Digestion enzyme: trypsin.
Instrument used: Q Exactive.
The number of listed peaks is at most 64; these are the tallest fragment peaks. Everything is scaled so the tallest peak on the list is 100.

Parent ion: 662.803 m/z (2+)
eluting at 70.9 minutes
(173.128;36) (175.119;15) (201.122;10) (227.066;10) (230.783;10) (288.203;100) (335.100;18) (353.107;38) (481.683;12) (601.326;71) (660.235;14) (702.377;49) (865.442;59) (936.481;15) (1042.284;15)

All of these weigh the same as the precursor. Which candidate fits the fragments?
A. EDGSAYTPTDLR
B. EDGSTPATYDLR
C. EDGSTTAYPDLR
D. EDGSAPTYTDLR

A

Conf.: secure, 99%
Ion assignments:
y2	288.203
y5	601.326
y7	865.442
y6	702.377
y1	175.119
y8	936.481
b2-H2O	227.066